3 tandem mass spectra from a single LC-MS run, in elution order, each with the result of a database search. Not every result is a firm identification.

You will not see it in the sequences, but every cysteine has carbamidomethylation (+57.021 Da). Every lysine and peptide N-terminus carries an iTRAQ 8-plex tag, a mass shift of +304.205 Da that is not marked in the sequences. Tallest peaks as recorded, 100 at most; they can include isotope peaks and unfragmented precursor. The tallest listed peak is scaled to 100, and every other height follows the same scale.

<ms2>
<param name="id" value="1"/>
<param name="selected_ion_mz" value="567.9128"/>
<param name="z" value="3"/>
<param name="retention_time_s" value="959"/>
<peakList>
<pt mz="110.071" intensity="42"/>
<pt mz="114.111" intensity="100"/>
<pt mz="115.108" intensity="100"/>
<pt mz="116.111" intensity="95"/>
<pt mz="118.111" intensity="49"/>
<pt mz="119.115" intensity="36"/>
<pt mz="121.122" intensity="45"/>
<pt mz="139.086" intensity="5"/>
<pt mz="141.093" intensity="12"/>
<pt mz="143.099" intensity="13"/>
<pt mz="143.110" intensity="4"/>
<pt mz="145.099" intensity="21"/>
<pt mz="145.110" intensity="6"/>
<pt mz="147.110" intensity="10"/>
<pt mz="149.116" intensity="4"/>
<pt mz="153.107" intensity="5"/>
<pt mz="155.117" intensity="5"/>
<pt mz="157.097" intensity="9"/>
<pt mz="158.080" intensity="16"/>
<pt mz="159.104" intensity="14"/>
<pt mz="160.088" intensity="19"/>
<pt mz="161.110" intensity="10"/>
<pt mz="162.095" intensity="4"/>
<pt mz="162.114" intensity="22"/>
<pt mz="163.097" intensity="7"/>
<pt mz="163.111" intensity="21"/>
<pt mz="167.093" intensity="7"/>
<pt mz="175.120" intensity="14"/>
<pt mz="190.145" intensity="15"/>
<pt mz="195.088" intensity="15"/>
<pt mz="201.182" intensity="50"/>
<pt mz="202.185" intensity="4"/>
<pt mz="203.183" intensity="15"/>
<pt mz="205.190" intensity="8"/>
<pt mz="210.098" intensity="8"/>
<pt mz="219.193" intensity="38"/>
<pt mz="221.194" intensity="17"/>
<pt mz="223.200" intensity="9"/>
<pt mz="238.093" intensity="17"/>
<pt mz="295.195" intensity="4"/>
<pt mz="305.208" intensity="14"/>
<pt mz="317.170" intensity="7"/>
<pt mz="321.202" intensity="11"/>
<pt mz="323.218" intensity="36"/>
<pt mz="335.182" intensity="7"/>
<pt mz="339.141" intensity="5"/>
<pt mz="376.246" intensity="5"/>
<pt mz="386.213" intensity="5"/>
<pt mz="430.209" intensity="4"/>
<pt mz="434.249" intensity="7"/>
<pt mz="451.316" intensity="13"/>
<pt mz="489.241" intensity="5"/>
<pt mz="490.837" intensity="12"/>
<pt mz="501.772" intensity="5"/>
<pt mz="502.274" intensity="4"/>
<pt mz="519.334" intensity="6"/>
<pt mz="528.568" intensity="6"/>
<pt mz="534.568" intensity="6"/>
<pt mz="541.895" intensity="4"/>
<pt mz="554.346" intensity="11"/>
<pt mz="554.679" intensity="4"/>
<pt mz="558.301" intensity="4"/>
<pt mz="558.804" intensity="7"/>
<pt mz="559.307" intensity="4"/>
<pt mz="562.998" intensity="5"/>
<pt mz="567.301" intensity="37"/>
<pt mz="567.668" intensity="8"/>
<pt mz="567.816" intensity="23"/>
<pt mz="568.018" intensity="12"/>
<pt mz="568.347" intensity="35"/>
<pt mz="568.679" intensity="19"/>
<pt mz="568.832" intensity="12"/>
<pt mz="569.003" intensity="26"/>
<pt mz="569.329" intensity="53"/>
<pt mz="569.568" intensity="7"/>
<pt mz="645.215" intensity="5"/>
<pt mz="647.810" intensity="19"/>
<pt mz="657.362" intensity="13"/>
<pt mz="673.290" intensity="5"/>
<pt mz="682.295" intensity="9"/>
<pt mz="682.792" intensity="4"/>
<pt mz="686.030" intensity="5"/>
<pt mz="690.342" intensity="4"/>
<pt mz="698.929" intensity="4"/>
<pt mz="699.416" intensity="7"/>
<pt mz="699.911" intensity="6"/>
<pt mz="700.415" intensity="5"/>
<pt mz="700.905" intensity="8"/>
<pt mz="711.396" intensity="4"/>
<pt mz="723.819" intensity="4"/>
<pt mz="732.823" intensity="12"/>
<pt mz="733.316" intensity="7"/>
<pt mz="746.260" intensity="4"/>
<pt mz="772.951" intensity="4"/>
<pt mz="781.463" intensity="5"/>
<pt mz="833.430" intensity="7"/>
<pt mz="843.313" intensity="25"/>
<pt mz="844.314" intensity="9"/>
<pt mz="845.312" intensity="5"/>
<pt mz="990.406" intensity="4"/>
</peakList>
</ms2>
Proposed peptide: not identified

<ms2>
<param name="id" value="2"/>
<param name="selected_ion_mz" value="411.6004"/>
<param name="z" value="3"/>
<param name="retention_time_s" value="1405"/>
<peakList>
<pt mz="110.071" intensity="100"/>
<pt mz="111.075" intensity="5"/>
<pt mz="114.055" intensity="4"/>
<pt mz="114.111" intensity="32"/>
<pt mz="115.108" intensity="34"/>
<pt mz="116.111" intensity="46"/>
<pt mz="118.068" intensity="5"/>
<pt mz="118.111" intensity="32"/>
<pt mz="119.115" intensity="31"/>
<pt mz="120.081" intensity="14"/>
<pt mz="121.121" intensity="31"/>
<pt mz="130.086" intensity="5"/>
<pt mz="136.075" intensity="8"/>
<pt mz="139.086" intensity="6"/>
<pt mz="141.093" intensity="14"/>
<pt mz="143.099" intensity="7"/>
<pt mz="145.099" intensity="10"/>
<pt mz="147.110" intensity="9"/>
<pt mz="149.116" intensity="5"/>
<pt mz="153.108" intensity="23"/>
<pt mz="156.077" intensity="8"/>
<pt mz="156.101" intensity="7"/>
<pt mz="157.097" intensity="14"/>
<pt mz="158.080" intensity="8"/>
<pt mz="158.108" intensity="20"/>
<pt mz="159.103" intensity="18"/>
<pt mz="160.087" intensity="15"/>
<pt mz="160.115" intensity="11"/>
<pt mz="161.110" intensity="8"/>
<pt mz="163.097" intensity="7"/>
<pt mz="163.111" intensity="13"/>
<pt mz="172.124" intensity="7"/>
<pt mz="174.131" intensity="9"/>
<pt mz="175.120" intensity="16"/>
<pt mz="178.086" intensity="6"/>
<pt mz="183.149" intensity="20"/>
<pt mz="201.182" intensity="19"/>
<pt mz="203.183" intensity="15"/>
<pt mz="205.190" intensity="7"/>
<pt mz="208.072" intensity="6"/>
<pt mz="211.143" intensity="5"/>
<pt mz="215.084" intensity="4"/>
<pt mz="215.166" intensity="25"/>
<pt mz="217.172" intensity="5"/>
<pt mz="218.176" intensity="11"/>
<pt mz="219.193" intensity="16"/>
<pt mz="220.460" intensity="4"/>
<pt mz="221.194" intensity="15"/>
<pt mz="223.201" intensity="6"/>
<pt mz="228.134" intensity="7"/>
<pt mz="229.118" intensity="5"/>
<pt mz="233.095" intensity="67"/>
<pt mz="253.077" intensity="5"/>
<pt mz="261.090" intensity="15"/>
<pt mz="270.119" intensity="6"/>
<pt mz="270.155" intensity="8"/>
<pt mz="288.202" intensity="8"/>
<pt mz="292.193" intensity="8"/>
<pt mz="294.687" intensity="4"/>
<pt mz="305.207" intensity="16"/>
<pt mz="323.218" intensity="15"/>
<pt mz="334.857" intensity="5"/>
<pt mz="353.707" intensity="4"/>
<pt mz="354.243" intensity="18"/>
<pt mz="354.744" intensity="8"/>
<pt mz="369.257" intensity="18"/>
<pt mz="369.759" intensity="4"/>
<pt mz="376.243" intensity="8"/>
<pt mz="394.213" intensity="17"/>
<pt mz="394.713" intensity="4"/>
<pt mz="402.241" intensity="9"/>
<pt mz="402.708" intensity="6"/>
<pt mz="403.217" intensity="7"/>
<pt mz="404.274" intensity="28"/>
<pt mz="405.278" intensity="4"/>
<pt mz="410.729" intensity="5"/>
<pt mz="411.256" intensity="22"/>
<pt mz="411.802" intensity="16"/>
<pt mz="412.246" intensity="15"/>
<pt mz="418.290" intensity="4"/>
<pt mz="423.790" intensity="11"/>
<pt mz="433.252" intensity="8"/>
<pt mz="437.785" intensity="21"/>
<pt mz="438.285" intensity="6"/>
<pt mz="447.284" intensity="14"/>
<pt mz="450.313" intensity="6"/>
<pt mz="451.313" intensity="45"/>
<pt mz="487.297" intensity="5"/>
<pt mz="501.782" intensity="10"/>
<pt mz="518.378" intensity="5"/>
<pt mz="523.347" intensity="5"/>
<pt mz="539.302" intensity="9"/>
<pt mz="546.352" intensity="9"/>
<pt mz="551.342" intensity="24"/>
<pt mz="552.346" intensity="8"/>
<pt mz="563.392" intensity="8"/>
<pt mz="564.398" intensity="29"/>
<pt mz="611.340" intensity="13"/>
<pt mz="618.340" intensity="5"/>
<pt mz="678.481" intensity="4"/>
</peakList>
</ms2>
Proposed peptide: no confident match

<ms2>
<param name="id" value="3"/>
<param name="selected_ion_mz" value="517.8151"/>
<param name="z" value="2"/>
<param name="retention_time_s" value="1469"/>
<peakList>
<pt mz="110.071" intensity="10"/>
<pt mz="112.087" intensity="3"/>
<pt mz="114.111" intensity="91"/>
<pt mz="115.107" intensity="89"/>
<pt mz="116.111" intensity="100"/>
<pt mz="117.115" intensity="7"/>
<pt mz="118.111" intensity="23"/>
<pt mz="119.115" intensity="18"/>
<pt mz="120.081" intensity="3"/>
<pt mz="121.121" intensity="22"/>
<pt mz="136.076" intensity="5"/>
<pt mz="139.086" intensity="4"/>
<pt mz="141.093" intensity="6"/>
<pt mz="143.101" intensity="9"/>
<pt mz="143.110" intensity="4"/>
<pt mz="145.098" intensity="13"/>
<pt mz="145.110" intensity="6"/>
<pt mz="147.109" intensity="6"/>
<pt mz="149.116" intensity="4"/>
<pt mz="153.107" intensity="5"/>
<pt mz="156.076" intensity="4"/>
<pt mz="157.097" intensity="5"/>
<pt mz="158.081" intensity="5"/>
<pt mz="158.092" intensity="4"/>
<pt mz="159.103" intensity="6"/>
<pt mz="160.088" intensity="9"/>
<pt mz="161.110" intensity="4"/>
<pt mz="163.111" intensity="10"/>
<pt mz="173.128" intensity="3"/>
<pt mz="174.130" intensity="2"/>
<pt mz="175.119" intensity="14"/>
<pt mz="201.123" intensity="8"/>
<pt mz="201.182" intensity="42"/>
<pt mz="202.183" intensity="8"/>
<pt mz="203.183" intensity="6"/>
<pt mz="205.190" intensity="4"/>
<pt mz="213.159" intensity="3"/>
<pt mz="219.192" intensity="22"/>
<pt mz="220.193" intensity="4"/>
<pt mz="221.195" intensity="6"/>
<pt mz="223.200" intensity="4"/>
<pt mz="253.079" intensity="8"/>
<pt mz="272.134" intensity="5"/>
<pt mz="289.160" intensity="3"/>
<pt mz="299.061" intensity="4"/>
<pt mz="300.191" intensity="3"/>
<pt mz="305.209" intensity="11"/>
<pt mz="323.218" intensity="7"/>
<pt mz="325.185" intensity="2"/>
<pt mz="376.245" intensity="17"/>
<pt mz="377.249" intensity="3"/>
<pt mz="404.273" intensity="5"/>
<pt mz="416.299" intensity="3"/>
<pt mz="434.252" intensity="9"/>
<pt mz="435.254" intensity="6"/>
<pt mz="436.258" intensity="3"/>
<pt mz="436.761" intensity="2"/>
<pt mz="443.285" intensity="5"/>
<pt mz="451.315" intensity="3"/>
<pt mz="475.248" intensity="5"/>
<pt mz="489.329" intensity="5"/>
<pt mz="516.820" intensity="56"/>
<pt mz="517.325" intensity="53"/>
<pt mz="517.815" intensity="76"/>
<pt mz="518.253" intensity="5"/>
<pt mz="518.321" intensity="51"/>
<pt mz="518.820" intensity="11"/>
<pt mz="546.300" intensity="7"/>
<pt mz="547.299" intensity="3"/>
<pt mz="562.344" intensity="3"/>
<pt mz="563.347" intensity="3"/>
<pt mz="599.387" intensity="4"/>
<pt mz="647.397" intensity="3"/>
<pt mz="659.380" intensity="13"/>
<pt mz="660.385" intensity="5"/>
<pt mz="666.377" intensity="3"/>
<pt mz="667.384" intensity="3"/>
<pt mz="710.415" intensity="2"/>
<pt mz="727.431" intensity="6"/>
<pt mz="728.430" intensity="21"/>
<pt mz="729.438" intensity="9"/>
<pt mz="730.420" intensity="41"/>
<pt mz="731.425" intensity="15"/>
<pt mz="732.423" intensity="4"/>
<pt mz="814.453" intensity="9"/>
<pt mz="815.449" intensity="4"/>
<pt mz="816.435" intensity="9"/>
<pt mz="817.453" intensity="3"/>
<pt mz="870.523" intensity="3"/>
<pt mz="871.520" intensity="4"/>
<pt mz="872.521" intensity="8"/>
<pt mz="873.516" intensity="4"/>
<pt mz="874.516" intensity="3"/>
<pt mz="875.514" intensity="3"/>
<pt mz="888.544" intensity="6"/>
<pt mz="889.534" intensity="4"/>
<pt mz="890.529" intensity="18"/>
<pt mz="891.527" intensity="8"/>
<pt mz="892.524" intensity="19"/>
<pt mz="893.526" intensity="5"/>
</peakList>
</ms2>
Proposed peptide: AIASVGGR
Probability correct: 75%
Annotation: 112.087 -> imm(R-NH3), 114.111 -> tag reporter, 115.107 -> tag reporter, 116.111 -> tag reporter, 117.115 -> tag reporter, 118.111 -> tag reporter, 119.115 -> tag reporter, 121.121 -> tag reporter, 158.092 -> y1-NH3, 175.119 -> y1, 272.134 -> y3-NH3, 289.160 -> y3, 305.209 -> cleaved tag, 376.245 -> b1, 377.249 -> b1 isotope, 489.329 -> b2, 517.815 -> precursor++, 518.321 -> precursor++ isotope, 518.820 -> precursor++ 2nd isotope, 546.300 -> y6, 547.299 -> y6 isotope, 647.397 -> b4, 659.380 -> y7, 660.385 -> y7 isotope

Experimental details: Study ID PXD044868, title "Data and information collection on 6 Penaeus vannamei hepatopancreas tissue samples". Taxon: Penaeus vannamei. Protein digestion was performed with trypsin. The spectra were recorded on Q Exactive HF.